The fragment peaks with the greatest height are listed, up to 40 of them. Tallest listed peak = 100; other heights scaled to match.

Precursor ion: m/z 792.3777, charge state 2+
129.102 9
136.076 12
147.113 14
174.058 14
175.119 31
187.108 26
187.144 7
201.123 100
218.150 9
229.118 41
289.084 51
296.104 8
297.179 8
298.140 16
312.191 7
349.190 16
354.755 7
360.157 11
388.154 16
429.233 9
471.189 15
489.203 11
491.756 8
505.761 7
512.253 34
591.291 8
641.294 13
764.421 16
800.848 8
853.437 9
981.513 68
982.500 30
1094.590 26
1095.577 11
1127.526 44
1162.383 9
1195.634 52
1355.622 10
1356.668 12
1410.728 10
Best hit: VEDLGGC[Carbamidomethyl]LVEYMAK (almost certain, 99%)
PTMs: carbamidomethylation on C7
Calculated mass: 1582.7371 Da
Mass error: +2.4 ppm
Explained intensity: 38%
Bond coverage: 8 of 13
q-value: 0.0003
Source protein: Phakinin (BFSP2, Q13515)
Organism: Homo sapiens
Peptide ends: one end was not made by the enzyme
Annotated peaks: y1-H2O+ 129.102 | immonium Y 136.076 | y1+ 147.113 | a2+ 201.123 | y2+ 218.150 | b2+ 229.118 | y3+ 349.190 | y4+ 512.253 | y5+ 641.294 | y7+ 853.437 | y10+ 1127.526 | y12+ 1355.622

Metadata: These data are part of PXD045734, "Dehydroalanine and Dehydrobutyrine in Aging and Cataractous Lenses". Taxon: Homo sapiens. Conditions of this sample: material: lens fiber cells; extract: urea-insoluble fraction; lens region: outer nucleus. Protein cleavage by trypsin. Acquisition: HCD on Q Exactive.